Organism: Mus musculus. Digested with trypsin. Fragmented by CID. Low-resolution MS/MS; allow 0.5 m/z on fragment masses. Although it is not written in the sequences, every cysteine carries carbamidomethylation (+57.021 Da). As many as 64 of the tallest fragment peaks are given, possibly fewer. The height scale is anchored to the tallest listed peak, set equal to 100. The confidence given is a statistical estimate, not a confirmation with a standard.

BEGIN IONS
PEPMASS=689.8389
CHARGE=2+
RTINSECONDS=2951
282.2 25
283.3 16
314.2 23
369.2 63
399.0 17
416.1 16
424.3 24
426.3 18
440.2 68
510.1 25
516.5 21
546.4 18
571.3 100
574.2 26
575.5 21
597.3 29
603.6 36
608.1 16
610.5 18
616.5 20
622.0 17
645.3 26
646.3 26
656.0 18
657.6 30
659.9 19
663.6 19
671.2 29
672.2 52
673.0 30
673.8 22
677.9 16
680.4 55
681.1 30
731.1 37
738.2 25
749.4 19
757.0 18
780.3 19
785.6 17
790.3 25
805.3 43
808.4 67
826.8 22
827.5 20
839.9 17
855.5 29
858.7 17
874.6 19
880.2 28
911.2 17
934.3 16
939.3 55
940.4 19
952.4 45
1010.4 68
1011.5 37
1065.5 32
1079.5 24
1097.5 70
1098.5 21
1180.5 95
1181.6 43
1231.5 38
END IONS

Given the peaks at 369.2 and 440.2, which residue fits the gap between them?
Observed difference: 71.0. Matching residue: alanine (A). Residue mass: 71.0.

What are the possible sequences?
1. VVDLM[+15.9949]AYMASK[+6.0201]E: confident

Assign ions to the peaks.
282.2 y2 | 314.2 b3 | 369.2 y3 | 440.2 y4 | 571.3 y5 | 574.2 b5 | 645.3 b6 | 680.4 parent-H2O 2+ | 790.3 b7-H2O | 805.3 y7 | 808.4 b7 | 939.3 b8 | 940.4 b8 iso1 | 952.4 y8 | 1010.4 b9 | 1011.5 b9 iso1 | 1065.5 y9 | 1079.5 b10-H2O | 1097.5 b10 | 1098.5 b10 iso1 | 1180.5 y10 | 1181.6 y10 iso1 | 1231.5 b11

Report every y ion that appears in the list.
y2, y3, y4, y5, y7, y8, y9 and y10.

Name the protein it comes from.
Glyceraldehyde-3-phosphate dehydrogenase (Gapdh, P16858), residues 322 to 333; number of other genes with the same peptide: 3.

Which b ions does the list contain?
b3, b5, b6, b7, b8, b9, b10 and b11.